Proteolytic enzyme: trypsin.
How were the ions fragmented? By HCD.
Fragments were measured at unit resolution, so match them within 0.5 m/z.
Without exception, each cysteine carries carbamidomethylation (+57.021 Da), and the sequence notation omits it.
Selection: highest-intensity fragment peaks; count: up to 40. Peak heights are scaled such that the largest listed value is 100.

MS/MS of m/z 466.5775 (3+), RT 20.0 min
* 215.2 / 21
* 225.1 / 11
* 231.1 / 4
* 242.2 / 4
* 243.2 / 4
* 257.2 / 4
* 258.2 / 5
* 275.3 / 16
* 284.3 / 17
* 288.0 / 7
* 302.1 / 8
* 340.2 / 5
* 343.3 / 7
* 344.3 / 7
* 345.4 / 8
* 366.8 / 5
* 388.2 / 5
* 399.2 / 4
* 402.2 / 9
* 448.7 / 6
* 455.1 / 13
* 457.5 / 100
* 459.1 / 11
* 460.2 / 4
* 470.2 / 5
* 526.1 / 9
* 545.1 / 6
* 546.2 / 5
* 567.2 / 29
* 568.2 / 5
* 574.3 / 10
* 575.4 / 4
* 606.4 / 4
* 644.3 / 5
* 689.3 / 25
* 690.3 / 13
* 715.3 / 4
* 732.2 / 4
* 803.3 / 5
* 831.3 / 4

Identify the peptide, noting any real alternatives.
WALHSHVPAHSR, 99%

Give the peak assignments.
m/z 258.2: b2
m/z 284.3: y5++
m/z 366.8: b6++
m/z 399.2: y3
m/z 402.2: y7++
m/z 470.2: y4
m/z 567.2: y5
m/z 568.2: y5 isotope
m/z 606.4: y11++
m/z 732.2: b6
m/z 803.3: y7
m/z 831.3: b7